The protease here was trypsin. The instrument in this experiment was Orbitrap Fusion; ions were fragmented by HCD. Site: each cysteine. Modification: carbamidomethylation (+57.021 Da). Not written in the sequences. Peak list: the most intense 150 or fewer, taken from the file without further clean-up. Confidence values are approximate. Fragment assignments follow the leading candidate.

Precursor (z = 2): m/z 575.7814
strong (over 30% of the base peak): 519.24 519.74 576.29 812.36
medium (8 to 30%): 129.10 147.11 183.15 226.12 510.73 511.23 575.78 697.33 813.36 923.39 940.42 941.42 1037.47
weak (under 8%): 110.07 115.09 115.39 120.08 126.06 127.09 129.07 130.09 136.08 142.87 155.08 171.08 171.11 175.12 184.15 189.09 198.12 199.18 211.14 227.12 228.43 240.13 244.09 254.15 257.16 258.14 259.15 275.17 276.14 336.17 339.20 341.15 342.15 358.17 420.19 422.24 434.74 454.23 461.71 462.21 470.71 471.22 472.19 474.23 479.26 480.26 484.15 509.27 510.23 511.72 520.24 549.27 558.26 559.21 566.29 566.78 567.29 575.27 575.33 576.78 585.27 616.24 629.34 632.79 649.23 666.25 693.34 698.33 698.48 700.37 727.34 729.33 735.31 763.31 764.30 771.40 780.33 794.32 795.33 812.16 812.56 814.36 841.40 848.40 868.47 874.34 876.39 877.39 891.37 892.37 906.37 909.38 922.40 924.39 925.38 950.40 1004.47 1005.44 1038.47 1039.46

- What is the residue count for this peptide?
  10 residues.

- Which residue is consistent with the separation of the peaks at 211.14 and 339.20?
  A difference of 128.06 is observed; it matches glutamine (Q), residue mass 128.06.

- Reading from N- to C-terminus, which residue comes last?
  That is lysine (K).

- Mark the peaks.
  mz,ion
120.08,imm F
129.10,y1-H2O
130.09,y1-NH3
147.11,y1
183.15,a2
184.15,a2 iso1
198.12,internal PQ-CO
211.14,b2
226.12,internal PQ
227.12,internal PQ iso1
244.09,internal QD
257.16,y2-H2O
258.14,y2-NH3
259.15,y2-NH3 iso1
275.17,y2
276.14,internal FQ
339.20,b3
341.15,internal PQD
342.15,internal PQD iso1
420.19,internal SGFQ
422.24,y3
454.23,b4
461.71,y8-H2O++
462.21,y8-H2O++ iso1
470.71,y8++
471.22,y8++ iso1
472.19,internal PQDM
479.26,y4
480.26,y4 iso1
510.23,y9-H2O++
510.73,y9-NH3++
511.23,y9-NH3++ iso1
511.72,y9-NH3++ iso2
519.24,y9++
519.74,y9++ iso1
520.24,y9++ iso2
549.27,y5-NH3
566.29,y5
566.78,precursor-H2O++
585.27,b5
616.24,internal PQDMSG
697.33,y6
698.33,y6 iso1
729.33,b7
795.33,y7-NH3
812.36,y7
813.36,y7 iso1
814.36,y7 iso2
848.40,a8
876.39,b8
922.40,y8-H2O
923.39,y8-NH3
924.39,y8-NH3 iso1
940.42,y8
941.42,y8 iso1
1004.47,b9
1037.47,y9
1038.47,y9 iso1

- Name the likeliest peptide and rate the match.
  1. LPQDMSGFQK, probability 0.99

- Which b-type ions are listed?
  b2, b3, b4, b5, b7, b8 and b9.

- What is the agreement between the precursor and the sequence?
  Error in ppm: -0.5 (calculated m/z 575.7817).

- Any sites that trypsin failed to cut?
  Count: 0.

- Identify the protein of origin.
  Complement component receptor 1-like protein (Cr1l, Q63135), residues 359 to 368; number of other genes with the same peptide: 2.